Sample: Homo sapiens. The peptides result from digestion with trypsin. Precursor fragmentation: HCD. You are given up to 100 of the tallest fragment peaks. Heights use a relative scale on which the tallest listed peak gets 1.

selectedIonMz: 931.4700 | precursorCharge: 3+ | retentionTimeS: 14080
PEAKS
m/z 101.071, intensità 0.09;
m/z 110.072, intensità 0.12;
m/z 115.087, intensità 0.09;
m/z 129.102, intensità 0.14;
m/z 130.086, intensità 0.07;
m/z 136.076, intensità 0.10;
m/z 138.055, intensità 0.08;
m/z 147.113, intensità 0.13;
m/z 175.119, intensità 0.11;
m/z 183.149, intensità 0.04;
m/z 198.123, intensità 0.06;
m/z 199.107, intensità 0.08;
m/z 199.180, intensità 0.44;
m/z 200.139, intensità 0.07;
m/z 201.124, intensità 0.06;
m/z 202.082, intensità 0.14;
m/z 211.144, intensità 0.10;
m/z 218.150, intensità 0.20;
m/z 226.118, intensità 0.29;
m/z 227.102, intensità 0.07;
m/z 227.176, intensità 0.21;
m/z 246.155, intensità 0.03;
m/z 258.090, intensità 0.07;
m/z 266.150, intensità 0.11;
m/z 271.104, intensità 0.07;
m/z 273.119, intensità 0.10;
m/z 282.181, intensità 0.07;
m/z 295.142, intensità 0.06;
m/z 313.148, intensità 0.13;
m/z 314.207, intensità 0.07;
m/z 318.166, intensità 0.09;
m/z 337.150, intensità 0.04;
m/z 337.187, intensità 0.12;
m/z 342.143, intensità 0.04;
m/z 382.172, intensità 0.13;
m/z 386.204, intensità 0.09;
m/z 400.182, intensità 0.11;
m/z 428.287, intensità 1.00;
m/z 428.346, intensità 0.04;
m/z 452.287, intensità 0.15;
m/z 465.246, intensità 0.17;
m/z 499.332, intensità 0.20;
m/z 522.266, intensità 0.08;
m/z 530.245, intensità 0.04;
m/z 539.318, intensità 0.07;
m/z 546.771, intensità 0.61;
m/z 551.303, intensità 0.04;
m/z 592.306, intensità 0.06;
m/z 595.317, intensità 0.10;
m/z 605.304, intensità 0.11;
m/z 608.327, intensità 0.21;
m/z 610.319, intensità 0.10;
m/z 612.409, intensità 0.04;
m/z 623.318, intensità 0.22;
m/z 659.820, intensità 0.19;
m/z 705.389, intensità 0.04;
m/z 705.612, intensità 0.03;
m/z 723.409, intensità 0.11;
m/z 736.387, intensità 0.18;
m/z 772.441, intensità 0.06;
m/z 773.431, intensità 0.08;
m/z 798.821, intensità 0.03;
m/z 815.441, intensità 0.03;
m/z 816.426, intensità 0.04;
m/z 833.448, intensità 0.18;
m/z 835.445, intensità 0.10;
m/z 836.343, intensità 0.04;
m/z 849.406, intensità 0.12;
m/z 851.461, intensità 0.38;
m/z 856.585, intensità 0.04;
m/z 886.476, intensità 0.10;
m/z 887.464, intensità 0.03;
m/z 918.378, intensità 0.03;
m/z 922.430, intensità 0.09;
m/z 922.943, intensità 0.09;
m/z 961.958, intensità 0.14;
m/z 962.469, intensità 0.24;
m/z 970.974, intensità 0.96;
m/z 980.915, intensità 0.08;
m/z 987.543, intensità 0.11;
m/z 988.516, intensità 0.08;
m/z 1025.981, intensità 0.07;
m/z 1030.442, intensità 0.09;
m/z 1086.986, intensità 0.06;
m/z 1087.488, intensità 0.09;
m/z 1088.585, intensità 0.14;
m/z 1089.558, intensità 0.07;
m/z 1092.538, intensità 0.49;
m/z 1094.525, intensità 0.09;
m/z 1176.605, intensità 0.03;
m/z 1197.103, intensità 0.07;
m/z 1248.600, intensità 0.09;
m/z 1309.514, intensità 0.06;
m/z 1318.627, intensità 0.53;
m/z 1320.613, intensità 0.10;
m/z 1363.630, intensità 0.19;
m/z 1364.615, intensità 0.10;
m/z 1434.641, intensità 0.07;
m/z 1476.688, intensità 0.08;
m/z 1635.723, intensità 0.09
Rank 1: PQSSPLLQPPAAQGTPEPC(+57.02)VQGPHAAR with an M+1 precursor, fairly high, 90%
Elemental formula: C120H191N37O38S; Calculated monoisotopic mass: 2790.3871 Da; Share of listed intensity explained: 55%; Bonds covered: 15 of 26; Protein: IQ domain-containing protein N (IQCN, Q9H0B3); Position in protein: 205-231; Organism: Homo sapiens; Precursor neutral mass: 2791.388 Da (M+1 peak)
Annotated peaks:
| m/z | ion |
|---|---|
| 970.974 | y19^2 |
| 546.771 | y10^2 |
| 1318.627 | y12 |
| 1092.538 | y10 |
| 199.180 | internal-LL-CO |
| 851.461 | b8 |
| 226.118 | b2 |
| 962.469 | y19-NH3^2 |
| 227.176 | internal-LL |
| 608.327 | y6 |
| 659.820 | y12^2 |
| 833.448 | b8-H2O |
| 736.387 | y7 |
| 465.246 | internal-PPAAQ |
| 452.287 | internal-PLLQ |
| 961.958 | y19-H2O^2 |
| 382.172 | b4-H2O |
| 313.148 | b3 |
| 337.187 | internal-PPAA |
| 110.072 | immonium H |
| 266.150 | internal-PPA |
| 723.409 | b7 |
| 400.182 | b4 |
| 175.119 | y1 |
| 610.319 | b6 |
| 211.144 | internal-PL |
| 835.445 | y8 |
| 101.071 | immonium Q |
| 522.266 | internal-PPAAQG |
| 199.107 | internal-TP |
| 1476.688 | y14 |
| 258.090 | internal-PC(+57.02) |
| 227.102 | internal-PE |
| 198.123 | a2 |
| 592.306 | b6-H2O |
| 295.142 | b3-H2O |
| 183.149 | internal-PL-CO |
| 551.303 | y5 |
| 705.389 | b7-H2O |
| 246.155 | y2 |